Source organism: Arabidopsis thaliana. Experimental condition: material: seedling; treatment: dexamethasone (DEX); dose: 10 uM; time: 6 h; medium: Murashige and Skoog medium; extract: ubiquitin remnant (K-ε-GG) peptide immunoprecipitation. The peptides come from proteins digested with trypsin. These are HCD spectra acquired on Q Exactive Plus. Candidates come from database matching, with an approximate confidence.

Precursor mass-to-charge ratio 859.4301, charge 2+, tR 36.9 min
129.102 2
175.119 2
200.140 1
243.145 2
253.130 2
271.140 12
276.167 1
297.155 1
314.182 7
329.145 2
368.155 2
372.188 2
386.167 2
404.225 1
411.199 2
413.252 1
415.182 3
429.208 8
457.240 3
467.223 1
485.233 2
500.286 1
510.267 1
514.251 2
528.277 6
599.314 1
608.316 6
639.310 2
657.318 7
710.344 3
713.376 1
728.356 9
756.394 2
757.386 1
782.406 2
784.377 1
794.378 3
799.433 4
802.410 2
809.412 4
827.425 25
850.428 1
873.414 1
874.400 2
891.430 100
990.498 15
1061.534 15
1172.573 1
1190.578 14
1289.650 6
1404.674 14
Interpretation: AK(gg)DVEAVPGEGFQTR
Conf.: 0.99
Explained intensity: 86%; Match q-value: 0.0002; Precursor neutral mass: 1716.846 Da
What each peak is: 175.12 (y1), 276.17 (y2), 297.16 (b2-NH3), 314.18 (b2), 404.23 (y3), 411.20 (b3-H2O), 415.18 (int. DVEA), 429.21 (b3), 457.24 (int. K(gg)DV), 500.29 (a4), 510.27 (b4-H2O), 528.28 (b4), 608.32 (y5), 639.31 (b5-H2O), 657.32 (b5), 710.34 (b6-H2O), 728.36 (b6), 794.38 (y7), 799.43 (a7), 809.41 (b7-H2O), 827.43 (b7), 850.43 (prec-H2O 2+), 873.41 (y8-H2O), 874.40 (y8-NH3), 891.43 (y8), 990.50 (y9), 1061.53 (y10), 1172.57 (y11-H2O), 1190.58 (y11), 1289.65 (y12), 1404.67 (y13)